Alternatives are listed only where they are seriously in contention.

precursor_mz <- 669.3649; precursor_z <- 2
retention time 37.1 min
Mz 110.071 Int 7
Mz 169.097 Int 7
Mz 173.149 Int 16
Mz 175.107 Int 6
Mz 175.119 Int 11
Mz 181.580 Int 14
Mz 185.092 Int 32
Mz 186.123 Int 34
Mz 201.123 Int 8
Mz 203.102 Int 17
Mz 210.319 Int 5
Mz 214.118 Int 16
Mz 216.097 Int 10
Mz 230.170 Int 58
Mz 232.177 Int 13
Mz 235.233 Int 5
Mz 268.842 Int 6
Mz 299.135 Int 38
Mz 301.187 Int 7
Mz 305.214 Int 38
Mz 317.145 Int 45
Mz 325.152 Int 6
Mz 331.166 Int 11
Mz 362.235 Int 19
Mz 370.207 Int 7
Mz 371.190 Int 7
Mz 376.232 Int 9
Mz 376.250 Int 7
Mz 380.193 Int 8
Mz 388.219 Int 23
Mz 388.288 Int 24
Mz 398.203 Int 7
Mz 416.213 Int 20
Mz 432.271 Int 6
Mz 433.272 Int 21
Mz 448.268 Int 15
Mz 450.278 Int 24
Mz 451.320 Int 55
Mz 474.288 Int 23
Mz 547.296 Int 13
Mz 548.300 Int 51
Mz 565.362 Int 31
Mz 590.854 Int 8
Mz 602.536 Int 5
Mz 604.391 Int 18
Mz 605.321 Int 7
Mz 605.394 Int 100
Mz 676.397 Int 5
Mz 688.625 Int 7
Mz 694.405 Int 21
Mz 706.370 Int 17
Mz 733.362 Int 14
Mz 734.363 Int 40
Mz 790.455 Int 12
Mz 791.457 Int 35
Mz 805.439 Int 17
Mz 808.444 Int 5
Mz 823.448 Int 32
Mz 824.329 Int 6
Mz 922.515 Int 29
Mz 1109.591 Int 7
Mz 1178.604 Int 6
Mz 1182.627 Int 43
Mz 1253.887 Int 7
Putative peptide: TTNVVEENK(tmtpro) (99%)
Mods: a TMTpro tag on K9
Molecular formula: C50[13C]7H97N13[15N]2O21
Explained intensity: 34%
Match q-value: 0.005
Protein match: High mobility group nucleosome-binding domain-containing protein 5 (Hmgn5, Q9JL35)
Organism: Mus musculus
Observed mass: 1336.715 Da
Order not fixed by the main ion series: none
Annotated peaks: 451.320 = y1, 317.145 = b3, 299.135 = b3-H2O, 305.214 = cleaved tag, 823.448 = y4, 185.092 = b2-H2O, 565.362 = y2, 922.515 = y5, 388.219 = a4, 694.405 = y3, 416.213 = b4, 203.102 = b2, 805.439 = y4-H2O, 398.203 = b4-H2O, 175.107 = a2, 676.397 = y3-H2O

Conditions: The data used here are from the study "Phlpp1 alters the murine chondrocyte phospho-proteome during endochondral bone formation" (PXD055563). The sample was sourced from Mus musculus. Enzyme used for proteolysis: trypsin. Acquired on Orbitrap Fusion Lumos.